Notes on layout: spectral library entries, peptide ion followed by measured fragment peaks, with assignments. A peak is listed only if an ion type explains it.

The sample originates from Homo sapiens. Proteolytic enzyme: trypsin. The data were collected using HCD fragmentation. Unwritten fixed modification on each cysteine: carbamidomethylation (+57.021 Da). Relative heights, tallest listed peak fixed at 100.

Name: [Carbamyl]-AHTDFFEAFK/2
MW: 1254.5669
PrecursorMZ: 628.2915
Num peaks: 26
120.081 68 imm. F
129.102 31 y1-H2O
130.086 26 y1-NH3
147.113 50 y1
224.114 13 a2
239.113 10 internal-HT
252.109 59 b2
294.181 53 y2
353.155 14 b3
364.150 10 internal-TDF
365.217 35 y3
468.184 21 b4
494.261 15 y4
562.263 54 y9-H2O++
571.269 48 y9++
615.250 34 b5
619.284 12 precursor-H2O++
619.782 19 precursor-NH3++
641.333 13 y5
762.320 20 b6
788.398 22 y6
891.362 36 b7
903.421 39 y7
962.400 19 b8
986.461 9 y8-H2O
1004.471 100 y8
Conf.: very high

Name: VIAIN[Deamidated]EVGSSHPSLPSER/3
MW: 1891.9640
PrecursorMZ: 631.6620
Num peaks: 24
157.134 25 internal-IA-CO
175.119 15 y1
185.128 8 internal-IA
185.165 89 a2
213.160 50 b2
217.082 6 internal-SE
245.077 13 internal-N[Deamidated]E
284.197 31 b3
461.740 6 y8++
488.246 35 y4
577.282 12 y11++
626.819 10 y12++
688.363 8 y6
691.340 6 y13++
748.852 23 y14++
785.415 100 y7
805.396 10 y15++
840.912 14 y16++
922.476 17 y8
1009.515 10 y9
1096.535 6 y10
1153.561 28 y11
1252.630 10 y12
1496.695 9 y14
Conf.: very high